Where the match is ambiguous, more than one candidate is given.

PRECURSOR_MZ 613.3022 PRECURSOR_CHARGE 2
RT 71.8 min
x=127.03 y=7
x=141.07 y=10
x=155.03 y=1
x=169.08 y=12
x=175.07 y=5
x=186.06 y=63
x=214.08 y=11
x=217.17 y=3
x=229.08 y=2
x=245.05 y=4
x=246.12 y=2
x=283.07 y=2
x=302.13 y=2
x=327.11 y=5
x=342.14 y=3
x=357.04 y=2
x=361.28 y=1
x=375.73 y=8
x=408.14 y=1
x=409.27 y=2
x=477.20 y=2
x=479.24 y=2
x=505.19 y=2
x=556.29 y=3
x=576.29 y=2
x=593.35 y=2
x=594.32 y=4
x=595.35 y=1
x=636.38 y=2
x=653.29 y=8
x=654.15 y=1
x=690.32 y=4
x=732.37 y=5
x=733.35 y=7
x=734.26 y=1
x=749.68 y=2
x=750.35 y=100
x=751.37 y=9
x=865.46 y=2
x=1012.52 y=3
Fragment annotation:
| m/z | ion |
|---|---|
| 175.07 | y1 |
| 409.27 | y3 |
| 653.29 | y5 |
| 327.11 | y5(2+) |
| 750.35 | y6 |
| 375.73 | y6(2+) |
| 1012.52 | y8 |
| 214.08 | b2 |
| 229.08 | y2-17 |
| 636.38 | y5-17 |
| 732.37 | y6-18 |
| 733.35 | y6-17 |
| 186.06 | a2 |
| 654.15 | y5 isotope |
| 734.26 | y6-17 isotope |
| 751.37 | y6 isotope |
Leading candidate: NVFDPPFYAR (prob. 99%)
PTMs: none
Molecular formula: C59H80N14O15
Precursor error: -2.4 ppm
Intensity explained: 75%
Bonds covered: 5 of 9
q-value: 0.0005
Taxon: Danio rerio
Neutral mass: 1224.590 Da

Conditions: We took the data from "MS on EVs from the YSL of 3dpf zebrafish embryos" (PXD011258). The sample material stems from Danio rerio. Enzymatic digestion was performed using trypsin. MS/MS on LTQ Orbitrap, fragmentation by HCD. Low-resolution MS/MS; allow 0.5 m/z on fragment masses.